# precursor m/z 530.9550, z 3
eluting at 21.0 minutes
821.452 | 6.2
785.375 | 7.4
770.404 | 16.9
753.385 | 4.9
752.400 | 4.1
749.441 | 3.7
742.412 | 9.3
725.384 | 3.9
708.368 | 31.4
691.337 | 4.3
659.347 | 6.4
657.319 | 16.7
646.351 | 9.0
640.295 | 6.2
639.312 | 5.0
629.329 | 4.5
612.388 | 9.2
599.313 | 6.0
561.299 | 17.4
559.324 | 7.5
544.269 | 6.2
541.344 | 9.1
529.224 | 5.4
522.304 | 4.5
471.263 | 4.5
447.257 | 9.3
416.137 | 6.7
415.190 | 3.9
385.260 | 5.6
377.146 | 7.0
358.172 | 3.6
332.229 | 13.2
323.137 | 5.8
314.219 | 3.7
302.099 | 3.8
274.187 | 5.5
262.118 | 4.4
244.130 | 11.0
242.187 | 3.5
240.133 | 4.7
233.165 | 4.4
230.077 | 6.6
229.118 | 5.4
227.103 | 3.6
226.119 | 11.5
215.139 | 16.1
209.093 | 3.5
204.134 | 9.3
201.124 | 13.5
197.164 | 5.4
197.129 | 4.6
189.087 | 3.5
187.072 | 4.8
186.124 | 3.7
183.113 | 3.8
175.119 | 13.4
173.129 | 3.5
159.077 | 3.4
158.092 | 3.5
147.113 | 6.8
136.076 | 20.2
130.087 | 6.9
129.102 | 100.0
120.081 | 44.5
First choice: KINDEGLIFNDKGK (very high)
Formula: C70H115N19O23
Theoretical neutral mass: 1589.8413 Da
Precursor error: +1.2 ppm
Measured neutral mass: 1589.843 Da
Order not fixed by the main ion series: K1-I2, N3-G6
Peak annotations: 147.113 is y1, 204.134 is y2, 332.229 is y3, 447.257 is y4, 561.299 is y5, 708.368 is y6, 821.452 is y7, 242.187 is b2, 657.319 is b6, 770.404 is b7, 129.102 is y1-H2O, 130.087 is y1-NH3, 186.124 is y2-H2O, 314.219 is y3-H2O, 544.269 is y5-NH3, 691.337 is y6-NH3, 639.312 is b6-H2O, 640.295 is b6-NH3, 752.400 is b7-H2O, 753.385 is b7-NH3, 629.329 is a6, 742.412 is a7, 302.099 is int. DEG, 358.172 is int. NDK, 377.146 is int. FND, 415.190 is int. NDKG, 120.081 is F immonium

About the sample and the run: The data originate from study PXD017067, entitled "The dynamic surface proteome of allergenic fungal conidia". Recorded for this sample: organism: Alternaria alternata; material: resting conidia. Digestion was done with trypsin. Instrument for these spectra: Q Exactive.